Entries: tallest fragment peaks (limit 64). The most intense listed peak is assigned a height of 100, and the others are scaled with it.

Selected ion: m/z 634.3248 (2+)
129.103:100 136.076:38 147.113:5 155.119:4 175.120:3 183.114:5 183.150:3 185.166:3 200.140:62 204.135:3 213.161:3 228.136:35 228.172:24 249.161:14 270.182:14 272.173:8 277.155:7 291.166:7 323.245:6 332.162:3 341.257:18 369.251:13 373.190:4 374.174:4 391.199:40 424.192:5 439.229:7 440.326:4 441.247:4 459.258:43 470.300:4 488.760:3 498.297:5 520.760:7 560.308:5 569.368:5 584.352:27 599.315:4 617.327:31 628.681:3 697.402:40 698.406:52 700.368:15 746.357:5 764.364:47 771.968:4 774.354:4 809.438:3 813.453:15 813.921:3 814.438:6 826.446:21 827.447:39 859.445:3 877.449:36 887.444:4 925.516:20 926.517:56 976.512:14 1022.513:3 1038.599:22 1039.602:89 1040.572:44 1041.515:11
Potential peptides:
* NLYIM[+15.9949]GTPASGK (0.99)
Formula: C55H90N14O18S | Theoretical neutral mass: 1266.6278 Da | Error: +5.7 ppm | Bond coverage: 9 of 11 | Protein match: DRTGG domain-containing protein (SAMN02745219_01242, A0A1M6EMC6) | Location: 3-14 | Order taken from the database: N1-L2, P8-A9
Ion assignments: y1-H2O+ (129.103), a2+ (200.140), y8+ (764.364), y5+ (459.258), b3+ (391.199), Imm-Y (136.076), y9+ (877.449), b2+ (228.136), y7+ (617.327), y8-CH4SO+ (700.368), y9-CH4SO+ (813.453), y10-CH4SO+ (976.512), y3+ (291.166), y9++ (439.229), y10++ (520.760), y6+ (560.308), y8-H2O+ (746.357), y1+ (147.113), internal YIM[+15.9949] (424.192), b3-H2O+ (373.190), y7-H2O+ (599.315), b3-NH3+ (374.174), y5-H2O+ (441.247), y2+ (204.135), y9-H2O+ (859.445), y10-CH4SO++ (488.760)
Looks chimeric with: VKLVEPNTIPR (2+, m/z 633.39): y1+ (175.120), b2+ (228.172), y2+ (272.173), b3+ (341.257), b4+ (440.326), b5+ (569.368), y6+ (697.402), y7+ (826.446), y8+ (925.516), y9+ (1038.599)

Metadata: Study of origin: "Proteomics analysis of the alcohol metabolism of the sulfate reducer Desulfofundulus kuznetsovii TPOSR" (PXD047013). The sample analysed here came from Desulfofundulus sp. TPOSR. Sample conditions: strain: TPOSR (DSM 110707); genome: GCF_011393055.1; material: cells; treatment: lactate (20 mM) as electron donor; time: mid-exponential phase. Protease for the digest: trypsin. The peptide ions were fragmented by HCD; the mass spectrometer was Orbitrap Exploris 480.